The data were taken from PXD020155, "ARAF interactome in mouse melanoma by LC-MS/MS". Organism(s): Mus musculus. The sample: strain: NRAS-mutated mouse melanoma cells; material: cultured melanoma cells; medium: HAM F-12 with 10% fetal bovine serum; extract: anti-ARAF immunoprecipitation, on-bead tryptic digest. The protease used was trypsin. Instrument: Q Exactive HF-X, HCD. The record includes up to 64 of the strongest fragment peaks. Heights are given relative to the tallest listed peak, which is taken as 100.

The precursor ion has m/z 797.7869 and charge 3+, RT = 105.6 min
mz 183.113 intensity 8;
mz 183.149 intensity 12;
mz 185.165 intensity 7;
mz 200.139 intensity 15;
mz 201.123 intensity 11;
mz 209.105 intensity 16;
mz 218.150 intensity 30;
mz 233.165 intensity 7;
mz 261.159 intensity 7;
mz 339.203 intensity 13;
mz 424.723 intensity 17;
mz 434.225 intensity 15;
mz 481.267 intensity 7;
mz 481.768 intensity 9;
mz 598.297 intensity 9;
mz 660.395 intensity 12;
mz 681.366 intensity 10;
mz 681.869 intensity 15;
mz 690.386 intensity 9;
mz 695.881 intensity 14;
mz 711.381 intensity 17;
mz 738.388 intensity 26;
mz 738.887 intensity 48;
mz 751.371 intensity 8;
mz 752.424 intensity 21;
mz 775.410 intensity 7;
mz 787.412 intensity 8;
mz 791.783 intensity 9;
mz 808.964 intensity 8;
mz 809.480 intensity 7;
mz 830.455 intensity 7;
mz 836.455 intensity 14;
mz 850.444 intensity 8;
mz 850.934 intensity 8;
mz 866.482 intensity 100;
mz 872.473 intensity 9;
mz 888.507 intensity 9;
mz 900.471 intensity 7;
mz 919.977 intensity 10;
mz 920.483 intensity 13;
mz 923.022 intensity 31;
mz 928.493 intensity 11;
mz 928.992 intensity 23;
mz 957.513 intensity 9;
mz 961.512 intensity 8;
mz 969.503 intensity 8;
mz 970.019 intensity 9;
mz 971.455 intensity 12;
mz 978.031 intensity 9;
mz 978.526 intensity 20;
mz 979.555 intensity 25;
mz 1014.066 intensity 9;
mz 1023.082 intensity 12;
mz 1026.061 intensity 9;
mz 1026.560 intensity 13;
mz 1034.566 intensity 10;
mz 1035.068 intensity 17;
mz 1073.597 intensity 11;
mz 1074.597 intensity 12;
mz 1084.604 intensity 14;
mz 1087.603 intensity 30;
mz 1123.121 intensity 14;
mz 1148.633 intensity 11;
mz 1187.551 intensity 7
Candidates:
1. LARFNAREFATLIIDILSEAK (confident, 99%)
Mods: none; Molecular formula: C109H179N29O31; Calculated monoisotopic mass: 2390.3322 Da; Intensity explained: 44%; Backbone bonds with an ion: 10 of 20; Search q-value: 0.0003; Source protein: ARF GTPase-activating protein GIT1 (Git1, Q68FF6); Taxon: Mus musculus; Measured neutral mass: 2390.339 Da
Annotation: 218.150 [y2], 434.225 [y4], 660.395 [y6], 775.410 [y7], 888.507 [y8], 1026.061 [y18²⁺], 695.881 [b12²⁺], 752.424 [b13²⁺], 808.964 [b14²⁺], 866.482 [b15²⁺], 923.022 [b16²⁺], 979.555 [b17²⁺], 1023.082 [b18²⁺], 1087.603 [b19²⁺], 1123.121 [b20²⁺], 200.139 [y2-H2O], 201.123 [y2-NH3], 209.105 [y4-NH3²⁺], 1014.066 [b18-H2O²⁺], 791.783 [precursor-H2O³⁺], 1026.560 [y18²⁺ isotope]